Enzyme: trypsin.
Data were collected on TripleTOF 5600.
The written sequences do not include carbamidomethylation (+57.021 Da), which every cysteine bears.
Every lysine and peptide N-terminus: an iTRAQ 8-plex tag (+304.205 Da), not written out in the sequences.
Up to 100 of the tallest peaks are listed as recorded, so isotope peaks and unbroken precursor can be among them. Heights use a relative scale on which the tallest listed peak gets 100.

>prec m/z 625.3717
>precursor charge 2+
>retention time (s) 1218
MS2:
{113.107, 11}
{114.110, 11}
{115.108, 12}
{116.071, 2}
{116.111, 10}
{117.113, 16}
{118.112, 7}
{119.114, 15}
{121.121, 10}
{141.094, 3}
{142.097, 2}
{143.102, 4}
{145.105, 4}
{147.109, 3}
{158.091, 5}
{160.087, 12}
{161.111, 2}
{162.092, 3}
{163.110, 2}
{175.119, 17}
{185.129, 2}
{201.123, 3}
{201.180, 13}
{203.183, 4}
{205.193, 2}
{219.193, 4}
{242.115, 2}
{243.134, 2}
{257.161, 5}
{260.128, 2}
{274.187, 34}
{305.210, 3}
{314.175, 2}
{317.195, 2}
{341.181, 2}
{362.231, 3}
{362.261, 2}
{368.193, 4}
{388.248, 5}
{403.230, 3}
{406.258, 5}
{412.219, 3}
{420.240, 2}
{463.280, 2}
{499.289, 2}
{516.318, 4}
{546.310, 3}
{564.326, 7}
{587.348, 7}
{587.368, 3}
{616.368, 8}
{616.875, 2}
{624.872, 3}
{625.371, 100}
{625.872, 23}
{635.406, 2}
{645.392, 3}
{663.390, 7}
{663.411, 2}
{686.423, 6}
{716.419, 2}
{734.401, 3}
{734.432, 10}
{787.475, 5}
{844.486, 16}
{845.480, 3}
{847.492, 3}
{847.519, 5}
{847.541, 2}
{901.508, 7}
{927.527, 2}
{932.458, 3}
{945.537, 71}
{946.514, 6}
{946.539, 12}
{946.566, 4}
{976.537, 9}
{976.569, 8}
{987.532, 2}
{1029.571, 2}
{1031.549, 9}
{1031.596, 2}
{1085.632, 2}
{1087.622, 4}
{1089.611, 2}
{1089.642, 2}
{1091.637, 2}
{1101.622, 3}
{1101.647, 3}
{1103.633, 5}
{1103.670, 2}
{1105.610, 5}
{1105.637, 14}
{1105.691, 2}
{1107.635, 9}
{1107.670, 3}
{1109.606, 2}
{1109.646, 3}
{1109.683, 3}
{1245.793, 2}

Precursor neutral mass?
1248.729 Da, i.e. (m/z − 1.00728) × 2.

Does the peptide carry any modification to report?
No reportable modification.

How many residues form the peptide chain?
9 amino acid residues.

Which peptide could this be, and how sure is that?
TGTVALEVR (99%)

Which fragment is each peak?
113.107 = reporter, 114.110 = reporter, 115.108 = reporter, 116.111 = reporter, 117.113 = reporter, 118.112 = reporter, 119.114 = reporter, 121.121 = reporter, 158.091 = y1-NH3, 175.119 = y1, 257.161 = y2-NH3, 274.187 = y2, 403.230 = y3, 406.258 = b1, 463.280 = b2, 499.289 = y4-NH3, 516.318 = y4, 546.310 = b3-H2O, 564.326 = b3, 587.348 = y5, 616.368 = parent-H2O++, 616.875 = parent-H2O++ M+1, 625.371 = parent++, 625.872 = parent++ M+1, 635.406 = a4, 645.392 = b4-H2O, 663.390 = b4, 686.423 = y6, 716.419 = b5-H2O, 734.432 = b5, 787.475 = y7, 844.486 = y8, 847.519 = b6, 976.569 = b7

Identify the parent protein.
Fatty acid synthase (Fasn, P19096), residues 928 to 936.

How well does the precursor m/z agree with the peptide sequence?
m/z (calc) = 625.3745; error = -4.5 ppm.

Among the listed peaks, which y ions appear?
y1, y2, y3, y4, y5, y6, y7 and y8.